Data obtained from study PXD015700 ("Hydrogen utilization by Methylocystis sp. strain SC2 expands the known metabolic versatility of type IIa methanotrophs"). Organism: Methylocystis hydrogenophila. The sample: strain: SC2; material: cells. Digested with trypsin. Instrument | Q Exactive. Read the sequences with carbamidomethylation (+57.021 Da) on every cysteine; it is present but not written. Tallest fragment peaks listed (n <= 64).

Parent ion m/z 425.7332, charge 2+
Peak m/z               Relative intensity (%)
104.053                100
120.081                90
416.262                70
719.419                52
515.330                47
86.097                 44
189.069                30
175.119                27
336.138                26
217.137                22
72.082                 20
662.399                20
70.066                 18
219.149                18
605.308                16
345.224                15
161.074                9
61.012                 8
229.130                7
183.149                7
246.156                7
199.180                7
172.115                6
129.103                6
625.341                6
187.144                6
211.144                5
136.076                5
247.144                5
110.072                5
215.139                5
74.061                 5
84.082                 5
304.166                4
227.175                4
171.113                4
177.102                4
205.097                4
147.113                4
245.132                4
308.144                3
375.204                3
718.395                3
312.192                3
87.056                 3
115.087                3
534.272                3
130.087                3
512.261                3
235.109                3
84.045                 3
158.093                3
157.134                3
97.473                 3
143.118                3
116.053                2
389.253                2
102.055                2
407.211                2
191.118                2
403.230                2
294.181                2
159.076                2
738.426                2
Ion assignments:
175.119  y1
246.156  y2
345.224  y3
416.262  y4
515.330  y5
662.399  y6
719.419  y7
189.069  b2
336.138  b3
605.308  b6
158.093  y1-NH3
229.130  y2-NH3
161.074  a2
308.144  a3
143.118  VA-CO internal
171.113  VA internal
177.102  GF-CO internal
205.097  GF internal
219.149  FV-CO internal
247.144  FV internal
304.166  GFV internal
375.204  GFVA internal
72.082  immonium V
104.053  immonium M
120.081  immonium F
Peptide call: MGFVAVAR
Match confidence: 99%
Lower-ranked matches: none close
Modified residues: none
Calculated monoisotopic mass: 849.4531 Da
Cleavages seen: 7 of 7
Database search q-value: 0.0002
Source protein: 4-hydroxyphenylpyruvate dioxygenase (hppD, A0ABX6EKH2)
Location: 41-48
Neutral mass: 849.452 Da